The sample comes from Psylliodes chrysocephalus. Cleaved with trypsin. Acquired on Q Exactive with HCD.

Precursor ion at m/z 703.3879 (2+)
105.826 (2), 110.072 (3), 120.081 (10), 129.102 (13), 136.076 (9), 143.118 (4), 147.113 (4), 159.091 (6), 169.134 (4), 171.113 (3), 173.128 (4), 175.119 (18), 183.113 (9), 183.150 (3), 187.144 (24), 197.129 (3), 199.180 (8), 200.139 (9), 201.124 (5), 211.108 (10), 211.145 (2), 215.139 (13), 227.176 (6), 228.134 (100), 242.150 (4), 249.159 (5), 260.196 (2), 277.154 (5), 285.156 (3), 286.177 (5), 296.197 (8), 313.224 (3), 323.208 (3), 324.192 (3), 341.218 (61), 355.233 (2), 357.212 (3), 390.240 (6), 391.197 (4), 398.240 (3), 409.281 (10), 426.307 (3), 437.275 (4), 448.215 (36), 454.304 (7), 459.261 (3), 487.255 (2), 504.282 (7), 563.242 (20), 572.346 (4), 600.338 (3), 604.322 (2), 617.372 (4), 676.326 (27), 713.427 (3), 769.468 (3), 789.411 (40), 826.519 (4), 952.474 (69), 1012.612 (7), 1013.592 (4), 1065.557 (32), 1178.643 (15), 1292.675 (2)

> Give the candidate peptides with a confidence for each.
LNLLYLLDGTDR (very high)

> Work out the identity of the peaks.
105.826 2 ?
110.072 3 ?
120.081 10 ?
129.102 13 ?
136.076 9 imm(Y)
143.118 4 ?
147.113 4 ?
159.091 6 ?
169.134 4 ?
171.113 3 ?
173.128 4 ?
175.119 18 y1
183.113 9 ?
183.150 3 ?
187.144 24 ?
197.129 3 ?
199.180 8 internal LL-CO
200.139 9 a2
201.124 5 ?
211.108 10 b2-NH3
211.145 2 ?
215.139 13 ?
227.176 6 internal LL
228.134 100 b2
242.150 4 ?
249.159 5 internal LY-CO
260.196 2 ?
277.154 5 internal LY
285.156 3 ?
286.177 5 ?
296.197 8 ?
313.224 3 a3
323.208 3 b3-H2O
324.192 3 b3-NH3
341.218 61 b3
355.233 2 ?
357.212 3 ?
390.240 6 internal LLY
391.197 4 y3
398.240 3 ?
409.281 10 ?
426.307 3 a4
437.275 4 b4-NH3
448.215 36 y4
454.304 7 b4
459.261 3 ?
487.255 2 ?
504.282 7 internal NLLY
563.242 20 y5
572.346 4 ?
600.338 3 b5-NH3
604.322 2 ?
617.372 4 b5
676.326 27 y6
713.427 3 b6-NH3
769.468 3 ?
789.411 40 y7
826.519 4 ?
952.474 69 y8
1012.612 7 ?
1013.592 4 ?
1065.557 32 y9
1178.643 15 y10
1292.675 2 y11

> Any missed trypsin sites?
No missed cleavages.

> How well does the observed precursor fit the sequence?
The calculated value is m/z 703.3879, and the resulting error is 0.0 ppm.

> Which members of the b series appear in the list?
b2, b3, b4 and b5.